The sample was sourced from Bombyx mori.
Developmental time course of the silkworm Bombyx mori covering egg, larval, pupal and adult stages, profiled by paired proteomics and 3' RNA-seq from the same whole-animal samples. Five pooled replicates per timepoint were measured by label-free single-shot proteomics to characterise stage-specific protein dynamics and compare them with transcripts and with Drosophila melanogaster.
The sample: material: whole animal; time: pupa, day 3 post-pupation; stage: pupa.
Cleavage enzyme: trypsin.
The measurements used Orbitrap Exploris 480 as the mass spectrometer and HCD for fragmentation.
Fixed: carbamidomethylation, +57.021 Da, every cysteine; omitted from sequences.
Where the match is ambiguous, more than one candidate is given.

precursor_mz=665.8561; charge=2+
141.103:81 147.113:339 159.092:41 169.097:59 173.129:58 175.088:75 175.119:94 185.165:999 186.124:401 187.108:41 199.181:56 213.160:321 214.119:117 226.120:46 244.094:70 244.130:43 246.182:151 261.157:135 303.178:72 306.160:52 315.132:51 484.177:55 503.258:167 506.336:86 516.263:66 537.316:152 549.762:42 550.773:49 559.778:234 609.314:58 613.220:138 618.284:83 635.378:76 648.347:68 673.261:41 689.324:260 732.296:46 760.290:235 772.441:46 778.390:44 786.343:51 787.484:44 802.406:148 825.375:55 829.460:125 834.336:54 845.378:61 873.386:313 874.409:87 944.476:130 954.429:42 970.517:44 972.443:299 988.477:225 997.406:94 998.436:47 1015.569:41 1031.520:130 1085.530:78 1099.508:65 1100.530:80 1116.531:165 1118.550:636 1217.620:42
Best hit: LVSSDGHEFIVK
Est. probability: 99%
Modifications: none; Calculated mass: 1329.6929 Da; Mass error: +3.6 ppm; Explained intensity: 48%; Bond coverage: 10 of 11; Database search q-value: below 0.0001; Protein's organism: Bombyx mori
What each peak is:
  147.113 y1
  169.097 internal-VS-H2O
  185.165 a2
  187.108 internal-VS
  213.160 b2
  246.182 y2
  506.336 y4
  516.263 y9++
  550.773 y10-H2O++
  559.778 y10++
  609.314 y11++
  635.378 y5
  772.441 y6
  825.375 b8
  829.460 y7
  954.429 b9-H2O
  972.443 b9
  1031.520 y9
  1085.530 b10
  1100.530 y10-H2O
  1118.550 y10
  1217.620 y11